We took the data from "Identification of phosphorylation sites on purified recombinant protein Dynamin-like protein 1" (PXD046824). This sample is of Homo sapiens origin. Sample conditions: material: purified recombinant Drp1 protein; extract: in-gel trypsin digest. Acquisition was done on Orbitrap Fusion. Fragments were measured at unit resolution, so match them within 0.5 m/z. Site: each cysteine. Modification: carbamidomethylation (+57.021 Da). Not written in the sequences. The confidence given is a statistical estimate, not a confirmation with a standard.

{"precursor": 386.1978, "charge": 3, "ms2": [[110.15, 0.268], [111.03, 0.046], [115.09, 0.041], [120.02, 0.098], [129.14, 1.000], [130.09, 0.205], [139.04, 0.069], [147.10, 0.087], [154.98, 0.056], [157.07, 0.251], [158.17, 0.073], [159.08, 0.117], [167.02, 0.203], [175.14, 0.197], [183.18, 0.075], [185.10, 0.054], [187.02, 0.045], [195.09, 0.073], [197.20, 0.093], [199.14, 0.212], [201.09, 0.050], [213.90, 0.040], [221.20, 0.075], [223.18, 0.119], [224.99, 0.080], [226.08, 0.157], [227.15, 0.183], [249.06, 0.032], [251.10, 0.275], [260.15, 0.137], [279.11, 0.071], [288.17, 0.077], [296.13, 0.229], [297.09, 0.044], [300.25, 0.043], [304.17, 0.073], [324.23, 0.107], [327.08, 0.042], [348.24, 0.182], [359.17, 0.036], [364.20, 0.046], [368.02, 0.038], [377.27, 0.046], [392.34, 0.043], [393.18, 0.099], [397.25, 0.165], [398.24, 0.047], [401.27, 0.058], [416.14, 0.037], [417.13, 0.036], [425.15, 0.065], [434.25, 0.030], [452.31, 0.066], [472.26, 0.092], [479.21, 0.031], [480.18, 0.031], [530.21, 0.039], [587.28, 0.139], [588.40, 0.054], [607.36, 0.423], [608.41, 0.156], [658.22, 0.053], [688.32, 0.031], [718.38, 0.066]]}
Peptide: GVS(ph)PEPIHLK
ID confidence: firm
Elemental formula: C49H82N13O17P
Monoisotopic mass: 1155.5689 Da
Share of listed intensity explained: 45%
Bond coverage: 5 of 9
Organism: Homo sapiens
Precursor neutral mass: 1155.572 Da
Residues whose order the peaks leave open: G1-V2, S3-E5, P6-I7
Assignments: 147.10 (y1) | 260.15 (y2) | 397.25 (y3) | 199.14 (y3^2) | 607.36 (y5) | 304.17 (y5^2) | 157.07 (b2) | 139.04 (b2-18) | 226.08 (b3-98) | 393.18 (a4) | 129.14 (a2 or y1-18) | 324.23 (b6^2 or b3) | 110.15 (H immonium) | 398.24 (y3+i) | 608.41 (y5+i)